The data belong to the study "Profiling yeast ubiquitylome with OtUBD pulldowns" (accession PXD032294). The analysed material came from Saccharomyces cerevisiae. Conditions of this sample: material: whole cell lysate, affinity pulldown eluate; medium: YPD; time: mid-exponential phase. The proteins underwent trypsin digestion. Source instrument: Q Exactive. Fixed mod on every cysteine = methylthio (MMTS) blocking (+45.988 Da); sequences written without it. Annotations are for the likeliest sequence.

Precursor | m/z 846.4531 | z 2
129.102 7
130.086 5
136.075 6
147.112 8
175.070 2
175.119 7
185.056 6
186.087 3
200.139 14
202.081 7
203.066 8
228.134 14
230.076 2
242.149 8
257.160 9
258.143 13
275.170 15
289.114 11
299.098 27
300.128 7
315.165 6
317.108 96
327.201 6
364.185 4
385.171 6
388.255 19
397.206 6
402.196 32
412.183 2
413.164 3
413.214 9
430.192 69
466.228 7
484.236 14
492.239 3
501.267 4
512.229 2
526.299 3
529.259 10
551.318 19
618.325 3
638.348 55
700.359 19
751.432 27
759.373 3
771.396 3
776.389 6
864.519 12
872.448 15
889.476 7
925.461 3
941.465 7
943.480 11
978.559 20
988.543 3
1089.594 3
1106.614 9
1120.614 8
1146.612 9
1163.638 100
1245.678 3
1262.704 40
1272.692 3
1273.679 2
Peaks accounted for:
147.112  y1 +K
275.170  y2 +Q
388.255  y3 +L
551.318  y4 +Y
638.348  y5 +S
751.432  y6 +I
864.519  y7 +I
978.559  y8 +N
1106.614  y9 +Q
1163.638  y10 +G
1262.704  y11 +V
203.066  b2 +DS
317.108  b3 +N
430.192  b4 +L
529.259  b5 +V
941.465  b9
129.102  y1-18
130.086  y1-17
257.160  y2-18
258.143  y2-17
1089.594  y9-17
1146.612  y10-17
1245.678  y11-17
185.056  b2-18
299.098  b3-18
412.183  b4-18
413.164  b4-17
512.229  b5-17
175.070  a2
289.114  a3
402.196  a4
501.267  a5
186.087  internal GQ
200.139  internal NL-28
202.081  internal SN
228.134  internal NL
242.149  internal LQ
300.128  internal GQN
315.165  internal SNL
327.201  internal NLV
364.185  internal ISY
413.214  internal GQNI
136.075  imm(Y)
Peptide call: DSNLVGQNIISYLQK
Certainty: 99%
Mods: none; Elemental formula: C74H122N20O25; Monoisotopic mass: 1690.8890 Da; Share of listed intensity explained: 84%; Cleavages seen: 13 of 14; Organism: Saccharomyces cerevisiae; Observed mass: 1690.892 Da; Residues whose order the peaks leave open: D1-S2